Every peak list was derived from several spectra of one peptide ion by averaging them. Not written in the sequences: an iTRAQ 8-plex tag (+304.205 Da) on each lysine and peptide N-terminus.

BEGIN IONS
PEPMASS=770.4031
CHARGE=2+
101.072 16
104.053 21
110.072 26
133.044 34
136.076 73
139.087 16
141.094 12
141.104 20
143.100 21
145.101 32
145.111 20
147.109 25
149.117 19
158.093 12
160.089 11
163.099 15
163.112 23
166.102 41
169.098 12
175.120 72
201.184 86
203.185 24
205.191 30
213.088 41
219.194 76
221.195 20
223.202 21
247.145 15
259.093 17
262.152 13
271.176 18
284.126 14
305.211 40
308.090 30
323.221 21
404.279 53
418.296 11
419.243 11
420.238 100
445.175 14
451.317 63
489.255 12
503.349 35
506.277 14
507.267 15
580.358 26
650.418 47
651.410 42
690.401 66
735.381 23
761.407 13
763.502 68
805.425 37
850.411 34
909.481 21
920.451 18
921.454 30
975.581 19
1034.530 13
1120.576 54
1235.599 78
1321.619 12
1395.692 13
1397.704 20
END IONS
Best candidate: DSLDDAISMLR
Match probability: 0.99
Calculated mass: 1538.7917 Da; Protein's organism: Escherichia coli
Peak identities: 104.053 [imm(M)] | 158.093 [y1-17] | 175.120 [y1] | 271.176 [y2-17] | 305.211 [intact tag] | 419.243 [y3] | 420.238 [b1] | 489.255 [b2-18] | 506.277 [y4] | 507.267 [b2] | 690.401 [y6] | 735.381 [b4] | 761.407 [precursor-18(2+)] | 805.425 [y7] | 850.411 [b5] | 920.451 [y8] | 921.454 [b6] | 1034.530 [b7] | 1120.576 [y10]

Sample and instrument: Material from Escherichia coli was analysed. The method of fragmentation was HCD.